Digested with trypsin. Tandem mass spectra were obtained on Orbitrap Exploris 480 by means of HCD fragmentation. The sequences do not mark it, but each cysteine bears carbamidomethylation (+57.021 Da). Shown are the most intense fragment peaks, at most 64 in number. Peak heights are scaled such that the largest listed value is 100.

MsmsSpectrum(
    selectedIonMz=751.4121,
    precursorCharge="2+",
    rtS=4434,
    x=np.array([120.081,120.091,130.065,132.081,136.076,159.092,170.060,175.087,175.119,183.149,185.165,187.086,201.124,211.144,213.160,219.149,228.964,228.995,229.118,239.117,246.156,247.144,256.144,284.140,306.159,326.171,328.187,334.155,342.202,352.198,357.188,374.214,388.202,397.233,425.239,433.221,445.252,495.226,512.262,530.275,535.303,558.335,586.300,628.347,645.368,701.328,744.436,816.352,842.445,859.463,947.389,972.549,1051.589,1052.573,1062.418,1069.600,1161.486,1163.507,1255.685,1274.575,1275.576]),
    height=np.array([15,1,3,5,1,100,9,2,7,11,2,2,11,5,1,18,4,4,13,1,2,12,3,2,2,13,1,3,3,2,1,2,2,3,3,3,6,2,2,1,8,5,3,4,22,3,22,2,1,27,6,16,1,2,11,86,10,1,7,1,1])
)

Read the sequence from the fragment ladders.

From precursor m/z 751.4121 and charge 2+, the neutral mass comes to 1500.810 Da.

Here is the y series, read from the C-terminus and starting from water plus a proton (19.018):
y1 175.119: +156.101 = R
y2 246.156: +71.037 = A
y3 374.214: +128.058 = Q
y4 445.252: +71.038 = A
y5 558.335: +113.083 = L/I
y6 645.368: +87.033 = S
y7 744.436: +99.068 = V
y8 859.463: +115.027 = D
y9 972.549: +113.086 = L/I
y10 1069.600: +97.051 = P
y11 1255.685: +186.085 = W
From the last y ion up to MH+: 246.13 = a gap, perhaps F + V

b ladder as read from the N-terminus, with a proton (1.007) as the base:
b2 247.144: +246.137 = a gap, perhaps F + V
b3 433.221: +186.077 = W
b4 530.275: +97.054 = P

Result: [246.137]WPLDVSLAQAR, incomplete where a mass is shown. Any L could be I.

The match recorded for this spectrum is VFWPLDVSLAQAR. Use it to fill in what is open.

246.137 Da is VF, whose residues add up to 246.137.
Whole peptide: calculated 1500.809 Da, measured 1500.810.

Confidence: very high
Marked peaks:
  175.119 y1 +R
  246.156 y2 +A
  374.214 y3 +Q
  445.252 y4 +A
  558.335 y5 +L
  645.368 y6 +S
  744.436 y7 +V
  859.463 y8 +D
  972.549 y9 +L
  1069.600 y10 +P
  535.303 y10++
  1255.685 y11 +W
  628.347 y11++
  247.144 b2 +VF
  433.221 b3 +W
  530.275 b4 +P
  357.188 y3-NH3
  842.445 y8-NH3
  1051.589 y10-H2O
  1052.573 y10-NH3
  512.262 b4-H2O
  219.149 a2
  183.149 int. PL-CO
  201.124 int. SL
  211.144 int. PL
  229.118 int. LD
  256.144 int. WP-CO
  284.140 int. WP
  306.159 int. FW-CO
  326.171 int. PLD
  328.187 int. LDV
  334.155 int. FW
  425.239 int. PLDV
  120.081 imm(F)
  159.092 imm(W)